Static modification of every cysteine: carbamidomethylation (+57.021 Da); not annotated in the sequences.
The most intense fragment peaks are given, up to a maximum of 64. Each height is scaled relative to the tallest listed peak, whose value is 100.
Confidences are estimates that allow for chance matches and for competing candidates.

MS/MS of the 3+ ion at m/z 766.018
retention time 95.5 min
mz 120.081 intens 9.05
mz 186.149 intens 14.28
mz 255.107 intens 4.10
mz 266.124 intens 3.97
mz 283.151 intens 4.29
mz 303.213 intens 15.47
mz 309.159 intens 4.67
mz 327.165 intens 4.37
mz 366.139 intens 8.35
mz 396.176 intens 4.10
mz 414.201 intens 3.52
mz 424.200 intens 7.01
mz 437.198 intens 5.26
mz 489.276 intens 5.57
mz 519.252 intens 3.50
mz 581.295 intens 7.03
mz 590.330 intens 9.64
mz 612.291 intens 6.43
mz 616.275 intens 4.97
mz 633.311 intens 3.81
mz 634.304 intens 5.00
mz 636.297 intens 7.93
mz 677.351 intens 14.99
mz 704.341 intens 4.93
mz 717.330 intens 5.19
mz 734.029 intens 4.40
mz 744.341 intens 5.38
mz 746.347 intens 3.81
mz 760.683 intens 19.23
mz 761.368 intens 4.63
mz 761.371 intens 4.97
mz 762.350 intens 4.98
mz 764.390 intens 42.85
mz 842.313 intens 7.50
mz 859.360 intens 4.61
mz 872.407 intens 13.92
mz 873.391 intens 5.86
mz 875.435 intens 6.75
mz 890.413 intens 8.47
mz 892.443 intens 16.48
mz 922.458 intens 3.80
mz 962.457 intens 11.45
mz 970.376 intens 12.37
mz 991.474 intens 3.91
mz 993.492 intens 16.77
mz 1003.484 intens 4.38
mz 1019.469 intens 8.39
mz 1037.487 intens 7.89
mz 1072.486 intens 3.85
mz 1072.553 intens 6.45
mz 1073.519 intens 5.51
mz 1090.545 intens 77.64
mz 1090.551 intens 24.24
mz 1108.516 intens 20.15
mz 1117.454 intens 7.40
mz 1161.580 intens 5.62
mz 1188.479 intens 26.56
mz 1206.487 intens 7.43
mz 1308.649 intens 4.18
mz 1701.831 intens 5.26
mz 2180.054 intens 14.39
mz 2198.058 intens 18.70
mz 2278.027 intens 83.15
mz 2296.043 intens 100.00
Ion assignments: 303.21: y2 +RK, 489.28: y4 +AD, 590.33: y5 +T, 677.35: y6 +S, 764.39: y7 +S, 892.44: y8 +Q, 993.49: y9 +T, 1090.55: y10 +P, 1161.58: y11 +A, 581.30: y11^2, 1308.65: y12 +F, 1701.83: y15 +HQQ, 1206.49: b10, 1073.52: y10-17, 762.35: b7-98, 842.31: b7-18, 890.41: b8-98, 970.38: b8-18, 1037.49: b9-98, 1117.45: b9-18, 1108.52: b10-98, 1188.48: b10-18, 327.17: int(PTQ), 120.08: imm(F)
Best hit: EGS[Phospho]QLHQQFAPTQSSTADRK
Confidence: 0.99
PTMs: phosphorylation on S3 | Matched intensity: 36% | Cleavages seen: 11 of 19 | Neutral mass: 2295.032 Da | Order not shown by the fragments: E1-L5, H6-Q8, A17-D18, R19-K20

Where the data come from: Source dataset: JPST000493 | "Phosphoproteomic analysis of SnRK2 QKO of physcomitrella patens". The sample: organism: Physcomitrella patens. The protease here was trypsin. Spectra from TripleTOF 5600.